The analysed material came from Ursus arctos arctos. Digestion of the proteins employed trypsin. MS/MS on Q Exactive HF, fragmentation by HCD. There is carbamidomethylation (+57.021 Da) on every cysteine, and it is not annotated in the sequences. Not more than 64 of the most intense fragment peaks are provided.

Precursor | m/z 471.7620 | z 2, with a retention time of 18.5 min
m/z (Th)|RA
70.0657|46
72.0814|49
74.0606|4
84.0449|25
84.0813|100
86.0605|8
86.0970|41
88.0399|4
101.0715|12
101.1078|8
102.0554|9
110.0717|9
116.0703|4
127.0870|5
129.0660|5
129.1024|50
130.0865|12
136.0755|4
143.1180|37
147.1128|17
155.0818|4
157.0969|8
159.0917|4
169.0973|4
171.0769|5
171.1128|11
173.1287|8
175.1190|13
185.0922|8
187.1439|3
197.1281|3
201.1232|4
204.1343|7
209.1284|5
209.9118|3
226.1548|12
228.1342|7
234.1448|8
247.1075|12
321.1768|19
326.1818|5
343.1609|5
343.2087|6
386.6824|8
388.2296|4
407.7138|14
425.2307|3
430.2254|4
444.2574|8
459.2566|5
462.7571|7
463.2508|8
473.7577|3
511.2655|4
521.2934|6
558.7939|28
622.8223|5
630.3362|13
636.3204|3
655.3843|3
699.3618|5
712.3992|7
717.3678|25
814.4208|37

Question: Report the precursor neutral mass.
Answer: By the relation M = (m/z − 1.00728) × 2, M is 941.509 Da.

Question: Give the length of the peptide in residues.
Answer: A total of 8 residues.

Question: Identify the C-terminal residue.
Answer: Arginine, symbol R.

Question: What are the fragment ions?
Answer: {"immonium P": 70.0657, "immonium T": 74.0606, "immonium K-17": 84.0813, "a_1": 101.1078, "immonium W": 159.0917, "y_1": 175.1190, "b_2-17": 209.1284, "b_2": 226.1548, "y_3-17": 326.1818, "y_3": 343.2087, "y_7(2+)": 407.7138, "y_4": 444.2574, "precursor-18(2+)": 462.7571, "precursor-17(2+)": 463.2508, "y_5": 630.3362, "y_6-18": 699.3618, "y_6": 717.3678, "y_7": 814.4208}

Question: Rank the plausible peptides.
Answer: KPSWTPAR (confidence 0.99)

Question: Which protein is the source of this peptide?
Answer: Ig-like domain-containing protein (A0A452R730, Ursus americanus), residues 56 to 63.

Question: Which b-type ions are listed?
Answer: b2.